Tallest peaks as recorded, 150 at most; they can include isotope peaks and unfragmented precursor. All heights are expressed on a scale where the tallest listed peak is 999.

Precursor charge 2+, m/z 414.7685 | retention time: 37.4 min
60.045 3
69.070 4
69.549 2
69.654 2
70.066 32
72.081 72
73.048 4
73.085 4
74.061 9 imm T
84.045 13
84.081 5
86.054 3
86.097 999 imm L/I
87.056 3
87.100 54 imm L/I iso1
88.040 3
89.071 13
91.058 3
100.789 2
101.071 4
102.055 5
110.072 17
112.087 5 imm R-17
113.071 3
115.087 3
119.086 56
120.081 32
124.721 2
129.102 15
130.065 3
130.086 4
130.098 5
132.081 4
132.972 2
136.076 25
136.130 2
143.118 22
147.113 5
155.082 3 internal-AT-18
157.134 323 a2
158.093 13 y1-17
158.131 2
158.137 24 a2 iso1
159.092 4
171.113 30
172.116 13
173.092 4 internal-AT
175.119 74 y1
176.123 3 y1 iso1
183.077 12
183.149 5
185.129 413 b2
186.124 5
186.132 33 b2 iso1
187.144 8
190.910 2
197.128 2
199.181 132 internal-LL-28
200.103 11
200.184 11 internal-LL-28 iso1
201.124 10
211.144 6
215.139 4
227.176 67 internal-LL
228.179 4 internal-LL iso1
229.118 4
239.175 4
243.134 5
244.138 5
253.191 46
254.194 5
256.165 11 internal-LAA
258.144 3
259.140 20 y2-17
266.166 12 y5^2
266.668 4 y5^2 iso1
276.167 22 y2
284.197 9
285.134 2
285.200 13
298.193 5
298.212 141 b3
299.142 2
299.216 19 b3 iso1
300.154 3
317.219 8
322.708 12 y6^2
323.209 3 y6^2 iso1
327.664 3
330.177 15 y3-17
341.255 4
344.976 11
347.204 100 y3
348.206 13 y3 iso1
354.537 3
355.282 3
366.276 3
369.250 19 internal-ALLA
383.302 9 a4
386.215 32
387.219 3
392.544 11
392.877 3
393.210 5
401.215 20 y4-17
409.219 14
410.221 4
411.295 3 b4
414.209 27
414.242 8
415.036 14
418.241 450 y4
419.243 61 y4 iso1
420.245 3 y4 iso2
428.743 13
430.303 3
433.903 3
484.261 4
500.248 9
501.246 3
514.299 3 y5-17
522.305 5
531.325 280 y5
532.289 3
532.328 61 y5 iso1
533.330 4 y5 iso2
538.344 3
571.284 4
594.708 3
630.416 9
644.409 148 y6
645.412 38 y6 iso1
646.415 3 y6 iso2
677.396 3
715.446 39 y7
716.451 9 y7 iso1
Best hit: LALLAATR (prob. 98%)
Molecular formula: C37H69N11O10; Theoretical neutral mass: 827.5229 Da; Share of listed intensity explained: 82%; Bond coverage: 7 of 7; Source protein: Arginine--tRNA ligase (argS, Q0KFB0); Measured neutral mass: 827.522 Da; Residues the ladder does not order: none

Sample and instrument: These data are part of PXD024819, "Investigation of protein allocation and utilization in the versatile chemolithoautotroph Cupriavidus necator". Organism of origin: Cupriavidus necator H16. The digesting enzyme was trypsin. Tandem mass spectra were obtained on Q Exactive HF by means of HCD fragmentation.